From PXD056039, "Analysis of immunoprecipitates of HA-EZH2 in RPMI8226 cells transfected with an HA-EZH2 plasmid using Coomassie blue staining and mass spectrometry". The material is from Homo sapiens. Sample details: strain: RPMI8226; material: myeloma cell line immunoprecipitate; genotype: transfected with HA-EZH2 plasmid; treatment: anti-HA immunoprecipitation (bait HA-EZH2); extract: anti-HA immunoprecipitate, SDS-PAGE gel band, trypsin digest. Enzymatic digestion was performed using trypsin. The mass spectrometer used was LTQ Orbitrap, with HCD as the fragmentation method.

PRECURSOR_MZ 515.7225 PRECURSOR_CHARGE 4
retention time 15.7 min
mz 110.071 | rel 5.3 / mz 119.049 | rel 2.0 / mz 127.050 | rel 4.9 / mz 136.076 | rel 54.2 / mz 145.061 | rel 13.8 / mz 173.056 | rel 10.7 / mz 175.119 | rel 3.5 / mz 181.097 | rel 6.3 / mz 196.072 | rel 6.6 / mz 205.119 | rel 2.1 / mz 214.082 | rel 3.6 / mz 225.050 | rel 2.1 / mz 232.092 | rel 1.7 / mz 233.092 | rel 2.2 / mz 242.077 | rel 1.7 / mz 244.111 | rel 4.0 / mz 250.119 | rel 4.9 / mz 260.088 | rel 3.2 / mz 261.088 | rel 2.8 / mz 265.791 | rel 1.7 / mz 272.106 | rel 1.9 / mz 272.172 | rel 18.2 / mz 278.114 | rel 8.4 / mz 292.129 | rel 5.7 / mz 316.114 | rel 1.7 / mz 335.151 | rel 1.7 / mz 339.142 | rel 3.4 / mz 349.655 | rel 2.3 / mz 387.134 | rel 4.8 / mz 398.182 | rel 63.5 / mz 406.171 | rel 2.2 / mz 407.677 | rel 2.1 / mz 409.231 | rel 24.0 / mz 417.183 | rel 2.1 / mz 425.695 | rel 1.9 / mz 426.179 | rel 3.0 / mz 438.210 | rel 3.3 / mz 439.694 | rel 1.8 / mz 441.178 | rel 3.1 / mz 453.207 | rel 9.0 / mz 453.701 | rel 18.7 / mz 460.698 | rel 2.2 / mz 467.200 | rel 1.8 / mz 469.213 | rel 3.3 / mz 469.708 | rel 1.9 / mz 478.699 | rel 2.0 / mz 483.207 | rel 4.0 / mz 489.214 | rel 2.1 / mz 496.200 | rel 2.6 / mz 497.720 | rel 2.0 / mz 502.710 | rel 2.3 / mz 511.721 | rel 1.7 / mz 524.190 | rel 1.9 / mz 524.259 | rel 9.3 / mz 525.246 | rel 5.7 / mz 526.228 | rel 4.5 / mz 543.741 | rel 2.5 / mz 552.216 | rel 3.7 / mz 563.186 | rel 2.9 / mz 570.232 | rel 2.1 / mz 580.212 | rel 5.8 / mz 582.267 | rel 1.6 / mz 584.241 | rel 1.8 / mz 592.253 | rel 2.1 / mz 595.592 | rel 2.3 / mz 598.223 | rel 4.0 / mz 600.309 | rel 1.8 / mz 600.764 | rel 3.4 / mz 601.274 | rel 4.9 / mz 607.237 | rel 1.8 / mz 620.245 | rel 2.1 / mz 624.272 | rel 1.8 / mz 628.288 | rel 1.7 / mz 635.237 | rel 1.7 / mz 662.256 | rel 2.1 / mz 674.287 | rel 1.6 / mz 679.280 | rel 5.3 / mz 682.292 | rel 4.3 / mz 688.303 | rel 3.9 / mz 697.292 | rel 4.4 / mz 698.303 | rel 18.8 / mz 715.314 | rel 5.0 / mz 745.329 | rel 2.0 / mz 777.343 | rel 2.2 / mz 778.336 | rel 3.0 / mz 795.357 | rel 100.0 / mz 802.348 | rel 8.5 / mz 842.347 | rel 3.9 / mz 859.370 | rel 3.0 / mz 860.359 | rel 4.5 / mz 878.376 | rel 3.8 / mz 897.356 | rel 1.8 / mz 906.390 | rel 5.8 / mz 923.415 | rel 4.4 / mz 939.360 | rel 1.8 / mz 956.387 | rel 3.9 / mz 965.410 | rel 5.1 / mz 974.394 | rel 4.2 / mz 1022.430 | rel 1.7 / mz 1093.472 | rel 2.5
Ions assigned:
y1: 175.119
y2: 272.172
y3: 409.231
y3^2: 205.119
y4: 524.259
y5: 698.303
y5^2: 349.655
y6: 795.357
y6^2: 398.182
y6^3: 265.791
y7: 923.415
y8^2: 543.741
y9^2: 600.764
y10^2: 682.292
b2: 173.056
b3: 260.088
b6: 598.223
b7: 697.292
b8: 860.359
b9: 974.394
y6-H2O: 777.343
y6-NH3: 778.336
y7-NH3: 906.390
y7-H2O^2: 453.207
y7-NH3^2: 453.701
y9-NH3^2: 592.253
b3-H2O: 242.077
b6-H2O: 580.212
b7-H2O: 679.280
b8-H2O: 842.347
b9-H2O: 956.387
b9-H2O^2: 478.699
a2: 145.061
a3: 232.092
int(PC(pam)-CO): 244.111
int(YN-CO): 250.119
int(PC(pam)): 272.106
int(YN): 278.114
int(YQ): 292.129
int(SNH): 339.142
int(PC(pam)D): 387.134
int(NYQ): 406.171
int(SNHV): 438.210
int(YNY): 441.178
int(PC(pam)DH): 524.190
imm H: 110.071
imm Y: 136.076
Proposed sequence: DGSSNHVYNYQPC(pam)DHPR
ID confidence: fairly high, 90%
PTMs: propionamide on C13
Elemental formula: C86H122N28O30S
Monoisotopic mass: 2058.8602 Da
Mass error: +0.3 ppm
Bond coverage: 13 of 16
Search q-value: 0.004
Organism: Homo sapiens
Observed mass: 2058.861 Da
Stretches of unproven order: D1-G2, S4-H6